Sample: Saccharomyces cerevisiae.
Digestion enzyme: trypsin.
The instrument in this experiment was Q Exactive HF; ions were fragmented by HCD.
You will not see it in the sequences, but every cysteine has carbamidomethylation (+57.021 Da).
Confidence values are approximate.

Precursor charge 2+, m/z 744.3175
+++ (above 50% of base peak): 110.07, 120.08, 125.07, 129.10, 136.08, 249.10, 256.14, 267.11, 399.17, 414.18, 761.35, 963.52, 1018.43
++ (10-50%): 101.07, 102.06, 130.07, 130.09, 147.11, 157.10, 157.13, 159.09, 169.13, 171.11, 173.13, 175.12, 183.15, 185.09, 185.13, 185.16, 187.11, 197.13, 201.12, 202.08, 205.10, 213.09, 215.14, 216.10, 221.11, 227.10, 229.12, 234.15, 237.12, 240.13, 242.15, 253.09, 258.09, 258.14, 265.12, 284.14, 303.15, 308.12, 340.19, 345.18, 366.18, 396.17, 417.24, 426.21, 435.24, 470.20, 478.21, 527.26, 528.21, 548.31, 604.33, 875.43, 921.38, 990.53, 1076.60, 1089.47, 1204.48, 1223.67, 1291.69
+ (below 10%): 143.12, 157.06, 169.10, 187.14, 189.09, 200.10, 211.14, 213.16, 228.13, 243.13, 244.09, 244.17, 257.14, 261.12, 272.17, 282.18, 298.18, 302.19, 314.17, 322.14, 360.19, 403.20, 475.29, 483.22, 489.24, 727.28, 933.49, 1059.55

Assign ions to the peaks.
147.11 → y1 +K
234.15 → y2 +S
478.21 → y4 +DE
761.35 → y6 +PW
921.38 → y7 +C
1018.43 → y8 +P
1089.47 → y9 +A
284.14 → b2 +PW
399.17 → b3 +D
470.20 → b4 +A
129.10 → y1-H2O
130.09 → y1-NH3
345.18 → y3-H2O
256.14 → a2
528.21 → internal-PWDE
102.06 → immonium E
159.09 → immonium W

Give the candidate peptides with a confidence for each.
PWDAPCPWDESK [99%]

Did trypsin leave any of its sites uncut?
Zero missed sites.